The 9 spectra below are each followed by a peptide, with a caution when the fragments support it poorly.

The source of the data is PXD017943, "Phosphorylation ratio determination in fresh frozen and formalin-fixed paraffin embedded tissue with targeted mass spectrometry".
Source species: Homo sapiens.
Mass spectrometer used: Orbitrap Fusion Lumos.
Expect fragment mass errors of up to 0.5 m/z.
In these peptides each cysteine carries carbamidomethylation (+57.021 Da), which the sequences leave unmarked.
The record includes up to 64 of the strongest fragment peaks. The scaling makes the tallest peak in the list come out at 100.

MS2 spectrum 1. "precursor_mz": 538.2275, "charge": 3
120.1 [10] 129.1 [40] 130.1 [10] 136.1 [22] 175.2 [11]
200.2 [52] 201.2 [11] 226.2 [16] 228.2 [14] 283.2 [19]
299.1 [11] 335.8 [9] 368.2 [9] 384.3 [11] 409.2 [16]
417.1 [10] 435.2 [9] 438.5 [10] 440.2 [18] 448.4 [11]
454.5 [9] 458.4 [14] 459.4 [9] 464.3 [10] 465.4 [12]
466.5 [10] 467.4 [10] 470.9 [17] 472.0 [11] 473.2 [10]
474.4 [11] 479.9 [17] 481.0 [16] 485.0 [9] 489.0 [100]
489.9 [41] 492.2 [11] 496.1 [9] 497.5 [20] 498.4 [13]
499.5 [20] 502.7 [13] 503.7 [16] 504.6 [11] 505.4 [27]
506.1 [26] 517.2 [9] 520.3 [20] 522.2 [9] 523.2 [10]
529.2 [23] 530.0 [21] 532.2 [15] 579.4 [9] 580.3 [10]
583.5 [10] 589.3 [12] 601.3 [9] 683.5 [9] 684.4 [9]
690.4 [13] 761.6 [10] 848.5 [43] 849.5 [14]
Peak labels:
mz,ion
129.1,y_1-H2O
200.2,b_2
283.2,b_3-H2O
Candidate: AKTGS(ph)KT(ph)DAVAEM(ox)K (prob. 0.30); alternatively AKT(ph)GSKT(ph)DAVAEM(ox)K (prob. 0.25); alternatively AKT(ph)GS(ph)KTDAVAEM(ox)K (prob. 0.25); alternatively something unlisted (prob. 0.20)
The site of the modification is ambiguous.

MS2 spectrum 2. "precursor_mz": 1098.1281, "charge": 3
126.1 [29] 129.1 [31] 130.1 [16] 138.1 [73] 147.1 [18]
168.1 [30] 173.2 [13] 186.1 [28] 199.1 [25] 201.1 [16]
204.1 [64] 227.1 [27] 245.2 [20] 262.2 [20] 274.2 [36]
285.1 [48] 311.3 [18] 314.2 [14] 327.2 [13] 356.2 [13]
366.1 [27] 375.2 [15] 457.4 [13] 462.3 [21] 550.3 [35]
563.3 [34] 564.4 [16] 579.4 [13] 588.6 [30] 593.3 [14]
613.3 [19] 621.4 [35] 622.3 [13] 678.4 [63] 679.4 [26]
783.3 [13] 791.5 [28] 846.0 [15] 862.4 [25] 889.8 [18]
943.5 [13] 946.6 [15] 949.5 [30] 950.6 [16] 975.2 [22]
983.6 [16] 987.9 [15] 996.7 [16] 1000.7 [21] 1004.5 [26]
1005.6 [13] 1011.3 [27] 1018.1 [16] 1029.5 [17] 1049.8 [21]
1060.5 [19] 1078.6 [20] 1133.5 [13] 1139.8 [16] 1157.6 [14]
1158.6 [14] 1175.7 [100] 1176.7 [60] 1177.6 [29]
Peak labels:
mz,ion
129.1,b_2
147.1,y_1
245.2,y_2-NH3
262.2,y_2
285.1,b_3
311.3,b_7^2
375.2,y_3
462.3,y_4
550.3,b_6
563.3,y_5
564.4,y_5 13C
588.6,y_11^2
621.4,b_7
622.3,b_7 13C
678.4,y_6 or b_8
791.5,y_7
862.4,y_8
949.5,y_9
950.6,y_9 13C
1004.5,b_12
1005.6,b_12 13C
1060.5,y_10-H2O
1078.6,y_10
1133.5,b_13
1157.6,y_11-H2O
1175.7,y_11
1176.7,y_11 13C
Candidate: GARPPAAGPGGDEDEDEEDT(ph)APESALDTSLDK (prob. 0.98)

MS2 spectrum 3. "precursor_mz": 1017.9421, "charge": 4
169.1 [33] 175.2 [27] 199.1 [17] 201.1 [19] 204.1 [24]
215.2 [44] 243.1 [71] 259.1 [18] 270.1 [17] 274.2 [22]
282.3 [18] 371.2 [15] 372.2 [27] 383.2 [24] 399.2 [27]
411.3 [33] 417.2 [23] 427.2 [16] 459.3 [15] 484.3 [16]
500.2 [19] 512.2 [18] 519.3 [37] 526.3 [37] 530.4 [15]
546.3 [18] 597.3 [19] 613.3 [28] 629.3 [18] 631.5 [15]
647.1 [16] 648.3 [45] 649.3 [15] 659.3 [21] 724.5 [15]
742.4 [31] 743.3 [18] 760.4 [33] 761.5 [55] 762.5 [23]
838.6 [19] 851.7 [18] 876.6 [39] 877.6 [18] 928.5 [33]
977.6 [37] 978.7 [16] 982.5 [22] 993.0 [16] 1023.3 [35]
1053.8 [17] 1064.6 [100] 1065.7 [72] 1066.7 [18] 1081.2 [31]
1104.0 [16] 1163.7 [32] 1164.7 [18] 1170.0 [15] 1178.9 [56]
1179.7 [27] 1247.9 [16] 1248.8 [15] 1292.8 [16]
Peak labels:
mz,ion
175.2,y_1
215.2,a_2
243.1,b_2
372.2,b_3
459.3,b_4
512.2,b_5-H2O
519.3,y_4
530.4,b_5
648.3,y_5
649.3,y_5 13C
659.3,b_6
742.4,b_7-H2O
743.3,b_7-H2O 13C
760.4,b_7
761.5,y_6
762.5,y_6 13C
851.7,y_14^2
876.6,y_7
877.6,y_7 13C
928.5,b_9
977.6,y_8
978.7,y_8 13C
1023.3,y_17^2
1064.6,y_9
1065.7,y_9 13C
1104.0,y_29^3
1163.7,y_10
1164.7,y_10 13C
1178.9,y_20^2
1247.9,b_24-H3PO4^2
Candidate: IEESAETPALEDSSSS(ph)PVDSQQHSWQVSTDIENTER (prob. 0.50); alternatively IEESAETPALEDSS(ph)SSPVDSQQHSWQVSTDIENTER (prob. 0.15); alternatively IEESAETPALEDS(ph)SSSPVDSQQHSWQVSTDIENTER (prob. 0.15); alternatively IEESAETPALEDSSS(ph)SPVDSQQHSWQVSTDIENTER (prob. 0.10); alternatively something unlisted (prob. 0.10)
The site of the modification is ambiguous.

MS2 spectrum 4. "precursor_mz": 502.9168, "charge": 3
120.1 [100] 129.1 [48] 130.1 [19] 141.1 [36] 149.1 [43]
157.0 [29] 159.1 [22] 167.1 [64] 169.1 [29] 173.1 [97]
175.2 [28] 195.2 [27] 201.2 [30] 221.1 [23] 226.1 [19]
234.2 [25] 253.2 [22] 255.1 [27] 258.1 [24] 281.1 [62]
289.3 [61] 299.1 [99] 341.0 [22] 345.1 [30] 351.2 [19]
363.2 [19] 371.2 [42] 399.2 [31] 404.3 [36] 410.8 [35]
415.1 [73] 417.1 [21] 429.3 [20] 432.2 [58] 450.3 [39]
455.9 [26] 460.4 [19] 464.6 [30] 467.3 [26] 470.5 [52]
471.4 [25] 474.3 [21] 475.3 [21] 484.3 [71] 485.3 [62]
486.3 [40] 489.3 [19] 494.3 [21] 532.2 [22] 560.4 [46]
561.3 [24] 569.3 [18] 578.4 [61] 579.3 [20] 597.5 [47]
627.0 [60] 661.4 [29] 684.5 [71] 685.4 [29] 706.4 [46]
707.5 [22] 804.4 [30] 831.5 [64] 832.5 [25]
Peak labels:
mz,ion
120.1,imm(F)
157.0,b_2-H3PO4
234.2,y_2
255.1,b_2
351.2,b_4-H3PO4
363.2,b_7-H3PO4^2
371.2,y_3
450.3,b_5-H3PO4
455.9,b_8^2
467.3,y_4-NH3
470.5,prec-H3PO4^3
484.3,y_4
578.4,y_10^2
597.5,y_5
627.0,y_11^2
684.5,y_6
685.4,y_6 13C
831.5,y_7
832.5,y_7 13C
Candidate: SS(ph)PPVQFSLLHSK (prob. 0.80); alternatively S(ph)SPPVQFSLLHSK (prob. 0.20)
The site of the modification is ambiguous.

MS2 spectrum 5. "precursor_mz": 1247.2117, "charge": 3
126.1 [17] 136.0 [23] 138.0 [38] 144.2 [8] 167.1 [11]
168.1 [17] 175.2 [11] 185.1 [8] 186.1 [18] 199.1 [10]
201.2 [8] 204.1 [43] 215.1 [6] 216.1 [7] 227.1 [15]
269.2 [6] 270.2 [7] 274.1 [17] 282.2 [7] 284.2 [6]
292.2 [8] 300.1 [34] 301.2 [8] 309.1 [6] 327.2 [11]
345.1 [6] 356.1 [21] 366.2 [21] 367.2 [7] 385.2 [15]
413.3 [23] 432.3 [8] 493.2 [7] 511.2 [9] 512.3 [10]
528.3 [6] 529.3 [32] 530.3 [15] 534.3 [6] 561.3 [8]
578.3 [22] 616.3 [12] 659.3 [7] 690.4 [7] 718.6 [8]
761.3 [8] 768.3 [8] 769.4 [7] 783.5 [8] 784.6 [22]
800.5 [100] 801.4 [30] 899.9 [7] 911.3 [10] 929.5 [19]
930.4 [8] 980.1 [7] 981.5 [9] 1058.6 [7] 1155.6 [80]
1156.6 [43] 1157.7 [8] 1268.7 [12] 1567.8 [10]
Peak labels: none
Candidate: not identified

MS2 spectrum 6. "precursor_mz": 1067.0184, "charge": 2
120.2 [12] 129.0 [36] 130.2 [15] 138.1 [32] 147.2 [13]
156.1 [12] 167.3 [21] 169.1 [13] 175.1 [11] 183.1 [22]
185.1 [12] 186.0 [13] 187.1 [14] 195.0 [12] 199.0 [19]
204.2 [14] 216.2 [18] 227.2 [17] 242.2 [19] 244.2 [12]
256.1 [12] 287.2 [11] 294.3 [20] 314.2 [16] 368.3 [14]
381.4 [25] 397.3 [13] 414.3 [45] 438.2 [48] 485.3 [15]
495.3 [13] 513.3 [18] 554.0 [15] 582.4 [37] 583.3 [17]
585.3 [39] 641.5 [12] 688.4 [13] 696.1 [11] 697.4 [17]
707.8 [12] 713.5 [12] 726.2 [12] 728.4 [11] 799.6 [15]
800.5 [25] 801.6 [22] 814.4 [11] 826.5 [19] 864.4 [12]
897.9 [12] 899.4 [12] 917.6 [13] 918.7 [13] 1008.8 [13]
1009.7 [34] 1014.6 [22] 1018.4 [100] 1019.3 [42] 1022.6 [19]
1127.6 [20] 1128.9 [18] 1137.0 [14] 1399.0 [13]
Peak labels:
mz,ion
120.2,imm(F)
129.0,y_1-H2O
147.2,y_1
242.2,b_2
294.3,y_2
381.4,y_3
397.3,b_4-NH3
414.3,b_4
438.2,y_4
485.3,a_5
495.3,b_5-H2O
513.3,b_5
582.4,b_6-H2O
585.3,y_5
697.4,b_7
713.5,y_6
799.6,b_15-H3PO4^2
800.5,y_7
899.4,y_8
1014.6,y_9
1018.4,prec-H3PO4^2
1127.6,y_10
Candidate: KLGDVSPT(ph)QIDVSQFGSFK (prob. 0.50); alternatively KLGDVS(ph)PTQIDVSQFGSFK (prob. 0.50)
The site of the modification is ambiguous.

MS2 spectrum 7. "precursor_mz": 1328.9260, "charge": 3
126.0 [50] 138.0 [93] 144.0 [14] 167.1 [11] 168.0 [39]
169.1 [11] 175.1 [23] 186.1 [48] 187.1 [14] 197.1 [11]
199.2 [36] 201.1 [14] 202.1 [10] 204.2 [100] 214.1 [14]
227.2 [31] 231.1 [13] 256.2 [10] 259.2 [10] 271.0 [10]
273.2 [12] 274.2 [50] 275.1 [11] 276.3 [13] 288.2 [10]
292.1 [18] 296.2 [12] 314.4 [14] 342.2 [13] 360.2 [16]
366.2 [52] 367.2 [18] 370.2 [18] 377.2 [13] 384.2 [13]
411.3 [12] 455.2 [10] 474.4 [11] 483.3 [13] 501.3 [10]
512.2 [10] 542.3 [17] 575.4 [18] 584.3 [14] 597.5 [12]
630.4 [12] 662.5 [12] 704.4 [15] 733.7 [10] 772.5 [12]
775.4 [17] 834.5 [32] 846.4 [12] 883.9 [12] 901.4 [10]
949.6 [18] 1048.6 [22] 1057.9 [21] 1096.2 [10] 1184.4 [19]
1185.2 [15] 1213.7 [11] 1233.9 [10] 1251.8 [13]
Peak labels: none
Candidate: unidentified

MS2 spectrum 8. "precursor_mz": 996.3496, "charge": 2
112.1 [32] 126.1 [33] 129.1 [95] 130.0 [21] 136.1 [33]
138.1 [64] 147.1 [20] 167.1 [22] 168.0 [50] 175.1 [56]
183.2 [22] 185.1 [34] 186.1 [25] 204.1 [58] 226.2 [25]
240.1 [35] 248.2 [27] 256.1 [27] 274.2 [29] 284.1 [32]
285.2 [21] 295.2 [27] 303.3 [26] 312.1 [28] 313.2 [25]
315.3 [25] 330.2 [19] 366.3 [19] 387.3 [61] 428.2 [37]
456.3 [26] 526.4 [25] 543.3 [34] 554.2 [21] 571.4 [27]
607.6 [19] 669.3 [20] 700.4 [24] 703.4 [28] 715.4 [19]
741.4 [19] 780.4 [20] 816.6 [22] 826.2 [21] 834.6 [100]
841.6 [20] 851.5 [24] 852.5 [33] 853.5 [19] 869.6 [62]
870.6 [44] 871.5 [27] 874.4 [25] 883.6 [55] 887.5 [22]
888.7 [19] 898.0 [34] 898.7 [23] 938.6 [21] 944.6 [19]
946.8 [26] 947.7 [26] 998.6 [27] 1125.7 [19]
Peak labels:
mz,ion
129.1,b_2
175.1,y_1
226.2,b_3
295.2,b_4-H2O
387.3,y_3
456.3,y_4-H3PO4
554.2,y_4
571.4,y_5-H3PO4
669.3,y_5
700.4,y_6-H3PO4
Candidate: GAPSQDDES(ph)GGIEDS(ph)PDR (prob. 0.90); alternatively GAPS(ph)QDDESGGIEDS(ph)PDR (prob. 0.05)
The site of the modification is ambiguous.

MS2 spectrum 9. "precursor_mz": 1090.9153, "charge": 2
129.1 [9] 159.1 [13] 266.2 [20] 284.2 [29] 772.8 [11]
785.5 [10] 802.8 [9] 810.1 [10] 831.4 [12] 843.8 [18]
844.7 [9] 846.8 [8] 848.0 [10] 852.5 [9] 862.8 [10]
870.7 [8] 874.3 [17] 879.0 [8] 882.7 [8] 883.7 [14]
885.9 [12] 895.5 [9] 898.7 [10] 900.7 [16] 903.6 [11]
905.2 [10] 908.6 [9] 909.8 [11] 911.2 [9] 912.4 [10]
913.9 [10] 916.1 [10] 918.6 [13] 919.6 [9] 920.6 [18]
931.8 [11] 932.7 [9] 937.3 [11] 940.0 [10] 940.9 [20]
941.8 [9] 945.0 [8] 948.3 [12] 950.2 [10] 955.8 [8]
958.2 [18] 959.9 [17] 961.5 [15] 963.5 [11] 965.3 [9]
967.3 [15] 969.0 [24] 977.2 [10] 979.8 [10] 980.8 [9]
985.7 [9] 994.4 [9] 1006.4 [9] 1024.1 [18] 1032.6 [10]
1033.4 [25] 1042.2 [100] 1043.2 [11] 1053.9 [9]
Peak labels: none
Candidate: no peptide assigned